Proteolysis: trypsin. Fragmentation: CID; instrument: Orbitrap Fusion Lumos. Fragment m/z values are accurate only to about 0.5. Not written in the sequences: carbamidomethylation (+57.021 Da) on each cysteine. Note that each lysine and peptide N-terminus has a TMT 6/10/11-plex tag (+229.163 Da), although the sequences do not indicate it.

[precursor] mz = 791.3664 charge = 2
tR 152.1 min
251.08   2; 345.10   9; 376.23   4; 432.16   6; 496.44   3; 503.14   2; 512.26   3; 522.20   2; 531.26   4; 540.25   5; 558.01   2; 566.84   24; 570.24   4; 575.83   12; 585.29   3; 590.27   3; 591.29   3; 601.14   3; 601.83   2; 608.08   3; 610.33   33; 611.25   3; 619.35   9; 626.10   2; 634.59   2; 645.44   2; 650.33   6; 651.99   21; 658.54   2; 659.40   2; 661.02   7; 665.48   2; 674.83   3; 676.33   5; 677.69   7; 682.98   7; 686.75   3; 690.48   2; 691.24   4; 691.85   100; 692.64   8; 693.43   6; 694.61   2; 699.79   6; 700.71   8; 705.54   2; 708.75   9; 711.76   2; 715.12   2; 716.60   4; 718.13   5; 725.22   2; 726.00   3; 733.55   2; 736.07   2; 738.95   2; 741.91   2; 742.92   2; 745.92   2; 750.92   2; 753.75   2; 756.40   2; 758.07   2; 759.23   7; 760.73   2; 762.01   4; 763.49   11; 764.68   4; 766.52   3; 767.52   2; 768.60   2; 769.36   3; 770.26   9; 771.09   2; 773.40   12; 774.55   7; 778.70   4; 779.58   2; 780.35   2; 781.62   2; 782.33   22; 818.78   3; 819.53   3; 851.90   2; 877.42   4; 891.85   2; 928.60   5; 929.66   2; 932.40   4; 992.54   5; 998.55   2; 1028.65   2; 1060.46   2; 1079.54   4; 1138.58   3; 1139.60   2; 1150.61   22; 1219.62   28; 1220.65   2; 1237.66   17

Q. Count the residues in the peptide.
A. 11 amino acid residues.

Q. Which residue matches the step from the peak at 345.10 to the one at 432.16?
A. The residue mass of serine (S) is 87.03, which matches the gap of 87.06.

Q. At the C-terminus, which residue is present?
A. Tyrosine (Y).

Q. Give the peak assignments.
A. 345.10 is y2 | 432.16 is y3 | 590.27 is y5 | 650.33 is b3 | 763.49 is b4 | 764.68 is b4 13C | 782.33 is parent-H2O^2+ | 877.42 is b5 | 932.40 is y8 | 992.54 is b6 | 1060.46 is y9 | 1079.54 is b7 | 1150.61 is b8 | 1219.62 is b9-H2O | 1237.66 is b9

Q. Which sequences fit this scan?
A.
#1 EYQLNDSASYY | 99%

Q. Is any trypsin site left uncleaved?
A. The peptide contains none.

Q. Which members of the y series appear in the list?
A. y2, y3, y5, y8 and y9.

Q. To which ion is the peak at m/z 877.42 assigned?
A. The annotation at m/z 877.42 is b5, which stands for the first 5 residues (EYQLN), charge 1+.

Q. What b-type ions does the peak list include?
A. b3, b4, b5, b6, b7, b8 and b9.